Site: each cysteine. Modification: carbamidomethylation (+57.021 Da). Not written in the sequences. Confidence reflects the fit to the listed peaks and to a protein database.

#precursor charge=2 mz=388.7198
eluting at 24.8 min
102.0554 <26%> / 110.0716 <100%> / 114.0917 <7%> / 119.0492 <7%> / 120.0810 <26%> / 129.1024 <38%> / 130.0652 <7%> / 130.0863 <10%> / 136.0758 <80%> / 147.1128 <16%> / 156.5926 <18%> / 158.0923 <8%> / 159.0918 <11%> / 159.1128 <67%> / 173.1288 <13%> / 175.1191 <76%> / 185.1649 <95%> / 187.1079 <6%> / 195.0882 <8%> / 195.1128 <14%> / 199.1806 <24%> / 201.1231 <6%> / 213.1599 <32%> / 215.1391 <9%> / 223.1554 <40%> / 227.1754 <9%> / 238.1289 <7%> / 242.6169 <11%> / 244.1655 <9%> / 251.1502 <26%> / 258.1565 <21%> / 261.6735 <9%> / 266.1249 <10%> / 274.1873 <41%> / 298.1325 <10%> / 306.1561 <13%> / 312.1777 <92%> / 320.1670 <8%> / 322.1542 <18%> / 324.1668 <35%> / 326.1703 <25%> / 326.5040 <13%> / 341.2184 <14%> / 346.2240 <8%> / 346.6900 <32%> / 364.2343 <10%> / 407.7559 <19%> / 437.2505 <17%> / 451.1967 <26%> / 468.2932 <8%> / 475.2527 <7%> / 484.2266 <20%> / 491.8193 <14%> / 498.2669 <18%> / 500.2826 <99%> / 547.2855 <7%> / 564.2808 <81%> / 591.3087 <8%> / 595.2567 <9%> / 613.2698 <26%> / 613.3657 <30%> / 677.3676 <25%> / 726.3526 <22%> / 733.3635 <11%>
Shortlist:
  VLTAMNK, probability 55%
  VIQTMGK, probability 5%
More than one sequence is compatible with the scan.
Neutral mass: 775.425 Da
What each peak is, taking the likeliest candidate:
129.10  y1-H2O
130.09  y1-NH3
147.11  y1
185.16  a2
213.16  b2
498.27  b5-H2O
564.28  y5
677.37  y6

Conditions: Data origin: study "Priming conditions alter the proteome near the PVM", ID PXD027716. Sample origin: Mus musculus. Experimental condition: strain: T. gondii ME49 expressing GFP and luciferase; material: bone marrow-derived dendritic cells; treatment: Toxoplasma gondii infection; time: 2 h post-infection. Enzymatic digestion was performed using trypsin. Acquired on Q Exactive HF with HCD.